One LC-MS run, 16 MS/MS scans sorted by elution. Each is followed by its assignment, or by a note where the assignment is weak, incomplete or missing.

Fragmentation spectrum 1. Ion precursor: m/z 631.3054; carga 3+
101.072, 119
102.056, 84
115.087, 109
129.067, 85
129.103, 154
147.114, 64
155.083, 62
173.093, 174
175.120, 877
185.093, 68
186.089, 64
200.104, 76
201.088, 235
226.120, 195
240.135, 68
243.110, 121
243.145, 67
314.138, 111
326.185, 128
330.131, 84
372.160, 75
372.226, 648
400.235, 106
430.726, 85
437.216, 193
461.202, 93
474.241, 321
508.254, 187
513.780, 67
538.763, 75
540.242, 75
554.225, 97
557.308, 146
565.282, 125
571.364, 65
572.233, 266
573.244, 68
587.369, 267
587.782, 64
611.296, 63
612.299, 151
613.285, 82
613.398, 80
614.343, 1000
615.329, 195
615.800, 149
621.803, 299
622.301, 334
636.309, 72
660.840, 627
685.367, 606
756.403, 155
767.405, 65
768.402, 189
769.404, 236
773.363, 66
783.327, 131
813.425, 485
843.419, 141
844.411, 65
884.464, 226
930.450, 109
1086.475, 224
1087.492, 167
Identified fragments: 101.072 imm Q | 102.056 imm E | 129.103 y1-H2O | 147.114 y1 | 173.093 a2 | 186.089 internal AGG | 200.104 internal AGA | 201.088 b2 | 226.120 internal PGA | 243.110 internal GGQ | 330.131 b3 | 372.226 y4 | 437.216 internal PGGPQ | 508.254 internal PGGPQA | 554.225 b6-H2O | 557.308 y6 | 572.233 b6 | 660.840 y16++ | 685.367 y8 | 756.403 y9 | 783.327 b9 | 813.425 y10 | 884.464 y11
Top hit: AEEGGQPGGPQAGAAGGQPGAK
Confidence in the match: 99%
Bond coverage: 11 of 21
Protein: Chaperone protein DnaK (dnaK, A0A4P6HJ80)

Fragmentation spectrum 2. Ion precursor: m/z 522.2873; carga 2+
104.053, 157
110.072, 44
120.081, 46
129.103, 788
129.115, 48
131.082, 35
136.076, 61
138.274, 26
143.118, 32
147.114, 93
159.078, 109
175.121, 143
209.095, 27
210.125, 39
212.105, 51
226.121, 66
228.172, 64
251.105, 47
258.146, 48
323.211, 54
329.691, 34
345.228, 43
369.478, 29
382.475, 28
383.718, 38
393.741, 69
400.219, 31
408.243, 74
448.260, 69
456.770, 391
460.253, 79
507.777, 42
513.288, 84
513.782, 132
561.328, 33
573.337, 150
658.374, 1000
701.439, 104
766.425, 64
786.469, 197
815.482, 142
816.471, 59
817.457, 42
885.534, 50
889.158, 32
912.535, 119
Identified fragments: 104.053 imm M | 129.115 imm R | 175.121 y1 | 345.228 y3 | 408.243 y7++ | 448.260 y8-NH3++ | 456.770 y8++ | 460.253 y4 | 513.288 parent-H2O++ | 513.782 parent-NH3++ | 573.337 y5 | 701.439 y6 | 815.482 y7 | 912.535 y8
Top hit: MPNKIDAVR
Confidence in the match: 90%
Bond coverage: 7 of 8
Protein: Uncharacterized protein (C3Y92_06070, A0A4P6HLM1)

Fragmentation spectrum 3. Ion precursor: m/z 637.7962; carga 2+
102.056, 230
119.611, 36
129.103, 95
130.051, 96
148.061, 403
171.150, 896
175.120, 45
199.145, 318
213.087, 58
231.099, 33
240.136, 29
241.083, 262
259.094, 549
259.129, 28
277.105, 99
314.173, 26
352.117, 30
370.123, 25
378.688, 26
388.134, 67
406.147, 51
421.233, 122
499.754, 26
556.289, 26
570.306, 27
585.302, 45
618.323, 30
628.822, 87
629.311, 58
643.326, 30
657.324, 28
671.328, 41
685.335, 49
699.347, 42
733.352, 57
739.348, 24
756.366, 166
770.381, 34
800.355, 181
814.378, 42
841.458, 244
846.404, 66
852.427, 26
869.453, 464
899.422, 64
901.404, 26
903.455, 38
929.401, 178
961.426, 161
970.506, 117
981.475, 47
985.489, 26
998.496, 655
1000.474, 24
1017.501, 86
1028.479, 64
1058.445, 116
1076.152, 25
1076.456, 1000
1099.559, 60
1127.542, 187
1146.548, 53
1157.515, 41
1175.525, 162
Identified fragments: 102.056 imm E | 130.051 y1-H2O | 148.061 y1 | 171.150 a2 | 199.145 b2 | 259.094 y2-H2O | 277.105 y2 | 314.173 b3 | 378.688 b7++ | 388.134 y3-H2O | 406.147 y3 | 499.754 b9++ | 585.302 b5 | 699.347 b6 | 739.348 b7-NH3 | 756.366 b7 | 841.458 a8 | 846.404 y7 | 852.427 b8-NH3 | 869.453 b8 | 961.426 y8 | 970.506 a9 | 981.475 b9-NH3 | 998.496 b9 | 1058.445 y9-H2O | 1076.456 y9 | 1127.542 b10 | 1157.515 y10-H2O | 1175.525 y10
Top hit: VVDDRNGIEEE
Confidence in the match: 90%
Bond coverage: 10 of 10
Protein: Phenylacetate-coenzyme A ligase (C3Y92_17860, A0A4P6HP09)
Another precursor seems to contribute: KENGIDLSQDR, charge 2, m/z 637.82; its peaks: 175.120 y1 | 618.323 y5 | 657.324 b6 | 733.352 y6 | 903.455 y8 | 1017.501 y9 | 1146.548 y10

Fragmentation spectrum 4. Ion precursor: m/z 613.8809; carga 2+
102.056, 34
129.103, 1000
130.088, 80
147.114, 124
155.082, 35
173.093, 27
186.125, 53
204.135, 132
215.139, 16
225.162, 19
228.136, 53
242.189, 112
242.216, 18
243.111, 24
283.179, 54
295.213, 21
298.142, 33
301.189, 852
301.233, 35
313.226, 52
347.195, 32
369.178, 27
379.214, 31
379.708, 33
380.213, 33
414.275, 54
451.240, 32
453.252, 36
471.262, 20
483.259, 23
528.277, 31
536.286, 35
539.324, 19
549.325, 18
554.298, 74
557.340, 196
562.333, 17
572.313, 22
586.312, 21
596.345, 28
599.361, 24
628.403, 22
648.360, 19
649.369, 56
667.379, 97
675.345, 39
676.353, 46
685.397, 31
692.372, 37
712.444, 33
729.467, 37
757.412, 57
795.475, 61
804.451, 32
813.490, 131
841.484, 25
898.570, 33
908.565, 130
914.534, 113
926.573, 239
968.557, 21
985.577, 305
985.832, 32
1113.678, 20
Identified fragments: 129.103 y1-H2O | 130.088 y1-NH3 | 147.114 y1 | 155.082 internal PG | 186.125 y2-H2O | 204.135 y2 | 215.139 internal TL | 225.162 b2-NH3 | 242.189 b2 | 283.179 y3-H2O | 295.213 b3-H2O | 301.189 y3 | 313.226 b3 | 414.275 y4 | 557.340 y11++ | 599.361 b6 | 628.403 y6 | 712.444 b7 | 795.475 b8-H2O | 813.490 b8 | 908.565 b9-H2O | 914.534 y9 | 926.573 b9 | 968.557 y10-NH3 | 985.577 y10 | 1113.678 y11
Top hit: LKAGQTLTIPGK
Confidence in the match: 99%
Bond coverage: 9 of 11
Protein: Peptidoglycan-binding protein (C3Y92_01595, A0A4P6HG23)

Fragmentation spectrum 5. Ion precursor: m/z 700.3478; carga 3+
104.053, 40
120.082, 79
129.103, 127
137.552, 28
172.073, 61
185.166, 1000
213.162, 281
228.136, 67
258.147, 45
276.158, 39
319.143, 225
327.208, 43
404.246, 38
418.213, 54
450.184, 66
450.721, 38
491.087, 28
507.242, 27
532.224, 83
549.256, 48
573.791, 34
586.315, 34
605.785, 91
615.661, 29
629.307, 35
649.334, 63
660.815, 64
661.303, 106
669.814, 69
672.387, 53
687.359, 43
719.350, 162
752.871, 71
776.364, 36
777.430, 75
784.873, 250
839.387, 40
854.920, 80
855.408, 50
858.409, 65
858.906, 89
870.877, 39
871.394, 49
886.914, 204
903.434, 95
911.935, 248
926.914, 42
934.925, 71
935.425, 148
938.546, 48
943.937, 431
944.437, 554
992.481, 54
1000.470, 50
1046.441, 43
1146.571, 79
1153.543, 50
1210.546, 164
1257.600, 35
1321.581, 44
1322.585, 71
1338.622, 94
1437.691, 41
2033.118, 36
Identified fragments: 104.053 imm M | 120.082 imm F | 129.103 y1-H2O | 172.073 internal NG | 185.166 a2 | 213.162 b2 | 228.136 internal IN | 258.147 y2-H2O | 276.158 y2 | 319.143 internal NGF | 327.208 b3 | 404.246 y3 | 450.184 internal NGFM | 605.785 y11++ | 649.334 y5 | 660.815 y12-H2O++ | 661.303 y12-NH3++ | 669.814 y12++ | 719.350 y13++ | 752.871 y14-CH4SO++ | 776.364 y14-NH3++ | 777.430 y6 | 784.873 y14++ | 839.387 b16-H2O++ | 854.920 y16-CH4SO++ | 858.409 y15++ | 858.906 y15++ 13C | 886.914 y16++ | 903.434 b17-H2O++ | 911.935 y17-CH4SO++ | 934.925 y17-H2O++ | 935.425 y17-NH3++ | 943.937 y17++ | 944.437 y17++ 13C | 1000.470 y18++ | 1146.571 y11-CH4SO | 1153.543 y10 | 1210.546 y11 | 1321.581 y12-NH3 | 1322.585 b13 | 1338.622 y12 | 1437.691 y13
Top hit: VINGFMVQGGGM[Oxidation]DKNMKEK
Confidence in the match: 99%
Bond coverage: 13 of 18
Protein: Peptidyl-prolyl cis-trans isomerase (C3Y92_08645, A0A4P6I0N0)

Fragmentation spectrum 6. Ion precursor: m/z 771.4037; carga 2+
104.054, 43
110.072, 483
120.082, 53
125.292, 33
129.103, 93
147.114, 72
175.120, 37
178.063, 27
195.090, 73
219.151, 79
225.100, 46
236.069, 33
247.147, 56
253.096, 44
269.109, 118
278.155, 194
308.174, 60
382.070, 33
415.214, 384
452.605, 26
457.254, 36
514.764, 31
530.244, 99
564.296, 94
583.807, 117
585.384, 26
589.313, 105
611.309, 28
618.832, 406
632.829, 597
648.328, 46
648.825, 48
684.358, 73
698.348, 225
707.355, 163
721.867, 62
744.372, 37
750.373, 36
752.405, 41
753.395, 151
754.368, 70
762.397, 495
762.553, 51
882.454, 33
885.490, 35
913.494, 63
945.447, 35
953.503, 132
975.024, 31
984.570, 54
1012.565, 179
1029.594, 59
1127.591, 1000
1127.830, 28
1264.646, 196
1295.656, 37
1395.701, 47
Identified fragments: 104.054 imm M | 110.072 imm H | 120.082 imm F | 129.103 y1-H2O | 147.114 y1 | 219.151 a2 | 225.100 internal DH-CO | 247.147 b2 | 253.096 internal DH | 269.109 internal HM | 278.155 y2 | 415.214 y3 | 457.254 b8++ | 530.244 y4 | 564.296 b10++ | 583.807 y10++ | 589.313 b5 | 611.309 y5-H2O | 632.829 b11++ | 648.328 y11++ | 648.825 y11++ 13C | 698.348 b12++ | 721.867 y12++ | 762.397 parent-H2O++ | 913.494 b8 | 953.503 y8 | 984.570 a9 | 1012.565 b9 | 1127.591 b10 | 1264.646 b11 | 1295.656 y11 | 1395.701 b12
Top hit: VFEGRPNIVDHMK
Confidence in the match: 99%
Bond coverage: 9 of 12
Protein: Carbamoyl phosphate synthase large chain (carB, A0A4P6HKI8)

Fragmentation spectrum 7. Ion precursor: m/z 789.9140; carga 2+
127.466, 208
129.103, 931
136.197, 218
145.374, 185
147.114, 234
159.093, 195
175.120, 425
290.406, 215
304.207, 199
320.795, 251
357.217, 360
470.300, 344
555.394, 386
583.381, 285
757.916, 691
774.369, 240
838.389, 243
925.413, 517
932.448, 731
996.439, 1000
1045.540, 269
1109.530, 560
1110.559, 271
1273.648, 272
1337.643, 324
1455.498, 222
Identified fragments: 175.120 y1 | 357.217 b3 | 470.300 b4 | 583.381 b5 | 757.916 parent-CH4SO++ | 838.389 y8 | 925.413 y9 | 932.448 y10-CH4SO | 996.439 y10 | 1045.540 y11-CH4SO | 1109.530 y11 | 1273.648 y13-CH4SO | 1337.643 y13
Top hit: KIDIIASGM[Oxidation]SATAER
Confidence in the match: 99%
Bond coverage: 7 of 14
Protein: Amino acid ABC transporter substrate-binding protein (C3Y92_06655, A0A4P6HIF3)

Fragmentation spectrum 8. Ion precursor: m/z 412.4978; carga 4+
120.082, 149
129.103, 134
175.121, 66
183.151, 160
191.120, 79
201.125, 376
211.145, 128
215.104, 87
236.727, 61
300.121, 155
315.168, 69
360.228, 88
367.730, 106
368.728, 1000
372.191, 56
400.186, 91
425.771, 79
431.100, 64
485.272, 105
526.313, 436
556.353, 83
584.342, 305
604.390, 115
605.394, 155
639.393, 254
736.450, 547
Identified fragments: 175.121 y1 | 183.151 internal LP-CO | 211.145 internal LP | 215.104 internal VD | 315.168 internal KDA | 368.728 y6++ | 372.191 internal KDAG | 485.272 b5 | 526.313 y4 | 584.342 b6 | 639.393 y5 | 736.450 y6
Top hit: LKDAGVVDLPLLHTR
Confidence in the match: 90%
Bond coverage: 6 of 14
Protein: DNA-directed RNA polymerase subunit beta (rpoB, A0A4P6HLU9)

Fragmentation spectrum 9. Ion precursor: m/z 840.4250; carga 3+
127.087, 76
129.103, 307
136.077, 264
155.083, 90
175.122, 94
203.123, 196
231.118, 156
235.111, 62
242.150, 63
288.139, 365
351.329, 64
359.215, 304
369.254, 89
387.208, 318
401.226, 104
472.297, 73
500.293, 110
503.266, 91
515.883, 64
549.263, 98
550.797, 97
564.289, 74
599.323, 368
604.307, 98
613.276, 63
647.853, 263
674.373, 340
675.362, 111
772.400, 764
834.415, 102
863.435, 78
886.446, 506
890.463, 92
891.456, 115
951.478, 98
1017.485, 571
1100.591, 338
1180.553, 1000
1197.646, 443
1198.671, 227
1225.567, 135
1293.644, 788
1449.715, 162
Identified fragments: 129.103 y1-H2O | 136.077 imm Y | 235.111 b2 | 550.797 y10++ | 599.323 y11++ | 604.307 b5 | 647.853 y12++ | 674.373 y6 | 834.415 parent-H2O+++ | 890.463 y8 | 1100.591 y10 | 1197.646 y11 | 1225.567 b11
Top hit: YAIQQTQDGYGPPPITDPSLETK
Confidence in the match: 90%
Bond coverage: 7 of 22
Protein: TolC family protein (C3Y92_18560, A0A4V0YRA6)
Another precursor seems to contribute: MVGVIYMNPATGAAER, charge 2, m/z 840.42; its peaks: 175.122 y1 | 231.118 b2 | 288.139 b3 | 387.208 b4 | 500.293 b5 | 772.400 y8 | 886.446 y9 | 1017.485 y10 | 1180.553 y11

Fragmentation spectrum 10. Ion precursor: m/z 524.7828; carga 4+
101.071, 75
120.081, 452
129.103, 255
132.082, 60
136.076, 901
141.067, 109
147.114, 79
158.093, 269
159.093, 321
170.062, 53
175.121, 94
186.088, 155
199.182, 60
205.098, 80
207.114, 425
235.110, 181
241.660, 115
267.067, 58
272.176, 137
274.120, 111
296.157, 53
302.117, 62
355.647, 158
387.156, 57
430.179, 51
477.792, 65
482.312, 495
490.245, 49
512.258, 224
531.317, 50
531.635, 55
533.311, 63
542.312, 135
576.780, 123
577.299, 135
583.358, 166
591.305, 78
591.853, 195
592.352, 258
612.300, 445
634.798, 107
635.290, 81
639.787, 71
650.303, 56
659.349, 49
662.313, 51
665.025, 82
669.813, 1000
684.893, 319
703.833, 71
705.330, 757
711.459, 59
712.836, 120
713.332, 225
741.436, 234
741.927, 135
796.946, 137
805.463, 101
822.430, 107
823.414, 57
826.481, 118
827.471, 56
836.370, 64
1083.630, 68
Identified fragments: 101.071 imm Q | 158.093 a2 | 159.093 imm W | 175.121 y1 | 186.088 b2 | 241.660 y4++ | 272.176 y2 | 430.179 internal DWQ | 477.792 y8++ | 482.312 y4 | 533.311 y9-H2O++ | 542.312 y9++ | 583.358 y5 | 591.853 y10++ | 592.352 y10++ 13C | 684.893 y11++ | 711.459 y6 | 741.436 y12++ | 796.946 y13-NH3++ | 805.463 y13++ | 826.481 y7 | 1083.630 y9
Top hit: NADWQLWVEKDKTPLPR
Confidence in the match: 99%
Bond coverage: 13 of 16
Protein: DUF2092 domain-containing protein (C3Y92_06470, A0A4V0YQN3)

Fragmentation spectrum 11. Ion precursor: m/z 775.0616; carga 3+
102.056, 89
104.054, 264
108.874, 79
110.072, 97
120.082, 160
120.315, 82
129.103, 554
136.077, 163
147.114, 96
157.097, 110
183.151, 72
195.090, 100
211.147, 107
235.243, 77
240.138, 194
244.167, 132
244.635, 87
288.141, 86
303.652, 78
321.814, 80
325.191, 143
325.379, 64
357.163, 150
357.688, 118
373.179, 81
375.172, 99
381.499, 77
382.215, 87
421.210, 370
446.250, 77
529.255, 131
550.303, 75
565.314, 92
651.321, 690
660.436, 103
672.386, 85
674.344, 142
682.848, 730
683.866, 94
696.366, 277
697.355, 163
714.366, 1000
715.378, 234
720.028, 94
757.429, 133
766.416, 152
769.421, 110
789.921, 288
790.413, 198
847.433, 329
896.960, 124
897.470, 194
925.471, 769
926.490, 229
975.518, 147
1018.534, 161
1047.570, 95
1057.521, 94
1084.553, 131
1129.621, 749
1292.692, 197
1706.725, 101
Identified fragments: 104.054 imm M | 129.103 a2 | 157.097 b2 | 183.151 internal LP-CO | 211.147 internal LP | 288.141 b3 | 357.163 b4-H2O | 357.688 y6++ | 375.172 b4 | 529.255 y9++ | 651.321 internal PPLPMD | 674.344 y12-NH3++ | 682.848 y12++ | 696.366 y6-H2O | 697.355 y6-NH3 | 714.366 y6 | 789.921 y14++ | 847.433 y15++ | 896.960 y16++ | 925.471 y17++ | 1018.534 y19++
Top hit: GVMSVGVDTLPPLPMDPGDRNR
Confidence in the match: 90%
Bond coverage: 10 of 21
Protein: Glutamine synthetase type III (C3Y92_15645, A0A4P6HNE3)

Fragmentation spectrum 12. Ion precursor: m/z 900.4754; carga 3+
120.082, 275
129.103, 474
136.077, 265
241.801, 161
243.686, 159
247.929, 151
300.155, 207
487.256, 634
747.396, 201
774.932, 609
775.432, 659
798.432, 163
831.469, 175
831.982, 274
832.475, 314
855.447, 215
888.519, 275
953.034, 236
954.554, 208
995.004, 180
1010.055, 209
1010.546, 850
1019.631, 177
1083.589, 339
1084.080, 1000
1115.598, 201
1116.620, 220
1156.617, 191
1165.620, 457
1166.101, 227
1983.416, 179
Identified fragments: 120.082 imm F | 136.077 imm Y | 300.155 b3 | 774.932 y15++ | 775.432 y15++ 13C | 831.469 y16++ | 954.554 y9 | 1010.055 y19++ | 1083.589 y20++ | 1156.617 y11
Top hit: LDAAYFDEILPVPVSDEGGAVRLPR
Confidence in the match: 90%
Bond coverage: 7 of 24
Protein: tRNA(Ile)-lysidine synthase (tilS, A0A4P6I5X3)

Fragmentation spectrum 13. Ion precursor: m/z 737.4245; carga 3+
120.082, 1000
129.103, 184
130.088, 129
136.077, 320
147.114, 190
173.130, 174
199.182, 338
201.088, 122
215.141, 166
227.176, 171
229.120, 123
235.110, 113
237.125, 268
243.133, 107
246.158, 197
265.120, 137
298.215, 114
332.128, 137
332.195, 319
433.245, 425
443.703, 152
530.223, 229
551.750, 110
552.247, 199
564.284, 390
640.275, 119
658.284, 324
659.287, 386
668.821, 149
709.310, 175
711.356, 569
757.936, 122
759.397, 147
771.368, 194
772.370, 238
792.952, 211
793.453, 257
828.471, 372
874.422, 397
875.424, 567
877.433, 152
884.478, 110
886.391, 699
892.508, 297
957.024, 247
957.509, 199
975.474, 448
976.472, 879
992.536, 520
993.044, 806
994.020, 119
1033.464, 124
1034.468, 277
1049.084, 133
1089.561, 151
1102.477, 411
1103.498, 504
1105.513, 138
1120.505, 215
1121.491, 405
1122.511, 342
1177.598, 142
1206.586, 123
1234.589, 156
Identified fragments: 120.082 imm F | 199.182 a2 | 227.176 b2 | 246.158 y2 | 298.215 b3 | 792.952 y15++ | 793.453 y15++ 13C | 828.471 y16++ | 892.508 y17++ | 957.024 y18++ | 992.536 y19++ | 993.044 y19++ 13C | 1049.084 y20++
Top hit: LLAEQAAAFRPAVLAVIDDAR
Confidence in the match: 90%
Bond coverage: 7 of 20
Protein: 1-deoxy-D-xylulose 5-phosphate reductoisomerase (dxr, A0A4P6HPA3)
Another precursor seems to contribute: EREDQIDFSITYFMTGQK, charge 3, m/z 736.69; its peaks: 147.114 y1 | 332.195 y3 | 433.245 y4 | 530.223 b4 | 564.284 y5 | 658.284 b5 | 711.356 y6 | 771.368 b6 | 874.422 y7 | 886.391 b7 | 975.474 y8 | 1033.464 b8 | 1120.505 b9

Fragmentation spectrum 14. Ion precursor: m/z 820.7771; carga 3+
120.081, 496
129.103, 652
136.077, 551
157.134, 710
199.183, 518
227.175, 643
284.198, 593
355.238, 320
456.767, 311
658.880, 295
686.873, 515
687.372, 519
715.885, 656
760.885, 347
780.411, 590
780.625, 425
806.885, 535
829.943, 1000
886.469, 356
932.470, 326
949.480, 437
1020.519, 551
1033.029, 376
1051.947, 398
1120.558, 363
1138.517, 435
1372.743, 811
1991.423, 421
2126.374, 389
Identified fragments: 120.081 imm F | 129.103 y1-H2O | 199.183 a2 | 227.175 b2 | 284.198 b3 | 355.238 internal LGLA | 686.873 y13++ | 687.372 y13++ 13C | 932.470 y17++ | 949.480 y8 | 1020.519 y9 | 1372.743 y13
Top hit: ILGLAEVMNFPGVVAGDETMLRK
Confidence in the match: 90%
Bond coverage: 6 of 22
Protein: Adenine deaminase (ade, A0A4P6HQV5)

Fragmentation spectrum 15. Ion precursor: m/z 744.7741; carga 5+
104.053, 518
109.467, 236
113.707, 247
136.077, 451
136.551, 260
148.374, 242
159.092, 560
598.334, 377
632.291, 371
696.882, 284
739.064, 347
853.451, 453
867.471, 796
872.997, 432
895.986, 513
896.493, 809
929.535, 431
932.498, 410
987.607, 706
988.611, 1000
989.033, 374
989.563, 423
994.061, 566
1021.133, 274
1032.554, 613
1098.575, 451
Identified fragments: 104.053 imm M | 136.077 imm Y | 159.092 imm W | 632.291 b11++ | 696.882 y13++ | 867.471 y16++ | 895.986 y17++ | 896.493 y17++ 13C | 989.033 y18++ | 1032.554 y19++
Top hit: MTTVEGREMLDYVMSWGPMLLGHKDPDVTAAIR
Confidence in the match: 60%

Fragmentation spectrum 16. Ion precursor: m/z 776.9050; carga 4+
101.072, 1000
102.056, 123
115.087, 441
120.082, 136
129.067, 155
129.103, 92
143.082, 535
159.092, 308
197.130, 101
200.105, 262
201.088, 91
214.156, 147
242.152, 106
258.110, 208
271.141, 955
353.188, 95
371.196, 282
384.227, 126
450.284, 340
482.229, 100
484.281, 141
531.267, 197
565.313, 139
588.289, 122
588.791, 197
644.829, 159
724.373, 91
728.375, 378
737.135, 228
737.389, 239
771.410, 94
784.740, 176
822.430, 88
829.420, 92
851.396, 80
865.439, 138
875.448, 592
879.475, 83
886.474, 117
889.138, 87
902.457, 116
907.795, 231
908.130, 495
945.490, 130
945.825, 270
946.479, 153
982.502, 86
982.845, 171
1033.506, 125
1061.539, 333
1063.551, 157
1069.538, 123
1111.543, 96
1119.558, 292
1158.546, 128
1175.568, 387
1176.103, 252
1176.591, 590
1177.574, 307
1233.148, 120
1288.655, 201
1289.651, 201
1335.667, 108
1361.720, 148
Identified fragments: 101.072 imm Q | 102.056 imm E | 115.087 a2 | 120.082 imm F | 129.067 internal GA | 129.103 y1-H2O | 143.082 b2 | 159.092 imm W | 200.105 internal AQ | 201.088 internal AE | 214.156 internal QL-CO | 242.152 internal QL | 258.110 internal GAE | 271.141 b3 | 371.196 internal LGAE | 384.227 b4 | 450.284 y3 | 531.267 y7++ | 565.313 y4 | 588.289 y8++ | 644.829 y9++ | 728.375 y5 | 737.389 b8-NH3 | 875.448 y6 | 907.795 y22+++ | 908.130 y22+++ 13C | 945.490 y23+++ | 945.825 y23+++ 13C | 1033.506 y15++ | 1119.558 y17++ | 1158.546 y8-NH3 | 1175.568 y8 | 1176.103 y18++ | 1288.655 y9 | 1289.651 y9 13C
Top hit: AAQLGAEIITAKEYEEVLNWFYDFRK
Confidence in the match: 99%
Bond coverage: 13 of 25
Protein: Heme b synthase (ahbD, A0A4P6HQJ7)

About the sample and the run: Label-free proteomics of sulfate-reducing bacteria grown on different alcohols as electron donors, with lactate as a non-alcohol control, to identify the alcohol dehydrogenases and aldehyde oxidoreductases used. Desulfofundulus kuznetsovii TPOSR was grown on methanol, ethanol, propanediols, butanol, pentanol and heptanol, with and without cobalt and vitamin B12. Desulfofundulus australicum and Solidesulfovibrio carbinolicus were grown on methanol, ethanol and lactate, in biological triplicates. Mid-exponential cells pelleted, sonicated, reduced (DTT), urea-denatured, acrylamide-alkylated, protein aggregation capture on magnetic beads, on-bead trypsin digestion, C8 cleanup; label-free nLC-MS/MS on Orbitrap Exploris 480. The sample: material: cells; genotype: wild type; treatment: electron donor: ethanol; dose: 20 mM; medium: sulfate basal medium with cobalt and vitamin B12; time: mid-exponential phase. The peptides come from proteins digested with trypsin. Mass spectrometer: Orbitrap Exploris 480. Fragmentation method: HCD.